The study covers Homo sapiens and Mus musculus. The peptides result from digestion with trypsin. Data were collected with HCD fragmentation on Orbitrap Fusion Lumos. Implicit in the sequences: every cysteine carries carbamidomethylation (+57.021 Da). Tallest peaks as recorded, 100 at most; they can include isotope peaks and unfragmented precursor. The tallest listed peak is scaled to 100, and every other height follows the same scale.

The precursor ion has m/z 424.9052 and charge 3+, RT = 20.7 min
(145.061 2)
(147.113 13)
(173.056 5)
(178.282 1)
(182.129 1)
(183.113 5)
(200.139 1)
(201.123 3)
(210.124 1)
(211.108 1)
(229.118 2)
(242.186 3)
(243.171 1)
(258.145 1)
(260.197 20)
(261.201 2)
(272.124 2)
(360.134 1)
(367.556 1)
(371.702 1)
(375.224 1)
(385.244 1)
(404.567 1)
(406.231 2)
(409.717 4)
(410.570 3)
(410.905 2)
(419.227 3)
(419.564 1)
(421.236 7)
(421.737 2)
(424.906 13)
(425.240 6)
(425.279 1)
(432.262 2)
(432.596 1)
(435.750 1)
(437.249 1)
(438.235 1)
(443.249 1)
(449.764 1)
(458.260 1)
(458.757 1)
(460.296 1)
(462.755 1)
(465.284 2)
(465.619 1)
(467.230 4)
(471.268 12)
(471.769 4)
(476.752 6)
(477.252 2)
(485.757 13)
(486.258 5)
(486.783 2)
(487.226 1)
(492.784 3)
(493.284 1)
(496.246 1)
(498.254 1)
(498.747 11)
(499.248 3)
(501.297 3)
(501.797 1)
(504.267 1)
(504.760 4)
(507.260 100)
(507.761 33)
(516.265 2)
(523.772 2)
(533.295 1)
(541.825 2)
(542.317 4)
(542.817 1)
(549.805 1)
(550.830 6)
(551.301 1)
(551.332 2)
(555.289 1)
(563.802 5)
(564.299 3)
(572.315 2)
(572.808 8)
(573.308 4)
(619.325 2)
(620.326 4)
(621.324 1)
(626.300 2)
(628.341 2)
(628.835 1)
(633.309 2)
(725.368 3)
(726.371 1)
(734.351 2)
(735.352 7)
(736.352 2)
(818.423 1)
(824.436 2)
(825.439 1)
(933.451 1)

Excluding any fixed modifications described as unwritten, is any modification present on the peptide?
Yes. Modification list: carbamylation on the N-terminus.

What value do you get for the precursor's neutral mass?
Taking the proton mass 1.00728 off the m/z and then multiplying by 3 gives 1271.694 Da.

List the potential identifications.
[+43.0058]-EVVRQRSDLK (0.90)

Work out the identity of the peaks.
147.11 = y1, 260.20 = y2, 375.22 = y3, 501.30 = y8 2+, 550.83 = y9 2+, 367.56 = y9 3+, 173.06 = b1, 272.12 = b2, 406.23 = b6 2+, 507.26 = b8 2+, 563.80 = b9 2+, 242.19 = y2-H2O, 243.17 = y2-NH3, 443.25 = y7-NH3 2+, 492.78 = y8-NH3 2+, 541.83 = y9-H2O 2+, 542.32 = y9-NH3 2+, 498.25 = b8-H2O 2+, 498.75 = b8-NH3 2+, 555.29 = b9-NH3 2+, 145.06 = a1, 419.23 = parent-NH3 3+, 424.91 = parent 3+, 201.12 = DL-CO internal, 229.12 = DL internal, 487.23 = QRSD internal, 261.20 = y2 iso1, 419.56 = parent-NH3 3+ iso1, 425.24 = parent 3+ iso1, 493.28 = y8-NH3 2+ iso1, 499.25 = b8-NH3 2+ iso1, 501.80 = y8 2+ iso1, 507.76 = b8 2+ iso1, 542.82 = y9-NH3 2+ iso1, 551.33 = y9 2+ iso1, 564.30 = b9 2+ iso1